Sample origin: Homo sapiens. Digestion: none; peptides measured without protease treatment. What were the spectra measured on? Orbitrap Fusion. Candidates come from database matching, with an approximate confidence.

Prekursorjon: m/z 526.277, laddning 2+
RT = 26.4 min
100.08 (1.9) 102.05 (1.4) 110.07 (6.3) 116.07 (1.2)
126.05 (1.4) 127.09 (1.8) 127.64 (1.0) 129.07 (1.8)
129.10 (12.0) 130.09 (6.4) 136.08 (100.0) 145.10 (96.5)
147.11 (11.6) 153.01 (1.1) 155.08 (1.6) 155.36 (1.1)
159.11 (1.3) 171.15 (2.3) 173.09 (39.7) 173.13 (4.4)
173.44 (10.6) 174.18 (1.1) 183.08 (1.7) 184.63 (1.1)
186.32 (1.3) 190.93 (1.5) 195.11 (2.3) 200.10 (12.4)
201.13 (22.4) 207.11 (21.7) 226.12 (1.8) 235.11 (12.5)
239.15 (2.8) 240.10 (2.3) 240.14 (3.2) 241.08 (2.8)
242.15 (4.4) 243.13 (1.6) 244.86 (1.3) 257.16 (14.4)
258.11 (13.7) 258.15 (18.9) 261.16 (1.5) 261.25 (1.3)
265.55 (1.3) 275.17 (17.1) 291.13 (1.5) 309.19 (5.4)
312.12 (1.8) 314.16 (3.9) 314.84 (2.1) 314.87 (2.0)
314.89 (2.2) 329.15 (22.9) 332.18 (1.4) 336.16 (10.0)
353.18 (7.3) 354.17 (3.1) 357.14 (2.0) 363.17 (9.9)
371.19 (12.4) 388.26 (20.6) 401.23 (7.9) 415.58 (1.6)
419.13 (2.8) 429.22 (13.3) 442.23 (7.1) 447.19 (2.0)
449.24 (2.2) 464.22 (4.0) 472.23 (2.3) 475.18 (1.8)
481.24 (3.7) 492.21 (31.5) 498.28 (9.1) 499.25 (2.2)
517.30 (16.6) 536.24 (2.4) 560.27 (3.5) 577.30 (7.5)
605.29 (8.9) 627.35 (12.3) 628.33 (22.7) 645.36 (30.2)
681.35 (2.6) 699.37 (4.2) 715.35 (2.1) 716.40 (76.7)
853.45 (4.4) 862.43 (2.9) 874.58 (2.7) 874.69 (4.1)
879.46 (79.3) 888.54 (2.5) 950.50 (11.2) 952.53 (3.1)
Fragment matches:
E immonium: 102.05
y1-H2O: 129.10
y1-NH3: 130.09
Y immonium: 136.08
a2: 145.10
y1: 147.11
b2-H2O: 155.08
b2: 173.09
internal AQ: 200.10
internal AY-CO: 207.11
internal AY: 235.11
internal QE-H2O: 240.10
internal IQ: 242.15
internal EI: 243.13
y2-H2O: 257.16
internal QE: 258.11
y2-NH3: 258.15
y2: 275.17
internal AQE: 329.15
b3: 336.16
internal QEI-H2O: 353.18
internal YAQ: 363.17
internal QEI: 371.19
y3: 388.26
internal AQEI: 442.23
internal YAQE: 492.21
internal QEIQ: 499.25
y4: 517.30
y5-H2O: 627.35
y5-NH3: 628.33
y5: 645.36
y6-NH3: 699.37
y6: 716.40
y7-NH3: 862.43
y7: 879.46
y8: 950.50
Best match: TAYAQEIQK
How sure: 0.99
Modifications: none; Explained intensity: 79%; Bond coverage: 8 of 8; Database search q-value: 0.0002; From protein: Nuclear factor interleukin-3-regulated protein (NFIL3, Q16649); Residues: 132-140; Precursor neutral mass: 1050.539 Da; Order not shown by the fragments: none